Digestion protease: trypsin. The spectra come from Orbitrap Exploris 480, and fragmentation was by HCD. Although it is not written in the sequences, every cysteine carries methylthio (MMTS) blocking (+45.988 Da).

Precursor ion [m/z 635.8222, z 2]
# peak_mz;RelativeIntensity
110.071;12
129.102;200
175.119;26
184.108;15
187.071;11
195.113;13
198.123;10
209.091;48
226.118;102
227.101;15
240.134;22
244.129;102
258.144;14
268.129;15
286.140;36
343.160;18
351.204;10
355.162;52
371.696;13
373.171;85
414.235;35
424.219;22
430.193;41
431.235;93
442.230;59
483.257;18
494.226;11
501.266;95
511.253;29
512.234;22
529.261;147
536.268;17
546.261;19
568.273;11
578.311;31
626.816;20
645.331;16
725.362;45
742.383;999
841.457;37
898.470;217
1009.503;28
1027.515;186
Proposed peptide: DKEGVPVDQQR
How sure: 0.99
PTMs: none
Chemical formula: C52H87N17O20
Monoisotopic mass: 1269.6313 Da
Share of listed intensity explained: 86%
Cleavages seen: 9 of 10
Measured neutral mass: 1269.630 Da
Termini: one end was not made by the enzyme
Order taken from the database: none
Marked peaks: 175.119 y1, 187.071 int(EG), 226.118 b2-H2O, 227.101 b2-NH3, 240.134 int(KE-H2O), 244.129 b2, 258.144 int(KE), 268.129 int(EGV-H2O), 286.140 int(EGV), 343.160 int(VDQ), 355.162 b3-H2O, 371.696 y6++, 373.171 b3, 414.235 int(KEGV), 430.193 b4, 431.235 y3, 501.266 a5, 511.253 b5-H2O, 512.234 b5-NH3, 529.261 b5, 546.261 y4, 568.273 int(PVDQQ), 578.311 y10++, 626.816 precursor-H2O++, 645.331 y5, 725.362 y6-NH3, 742.383 y6, 841.457 y7, 898.470 y8, 1009.503 y9-H2O, 1027.515 y9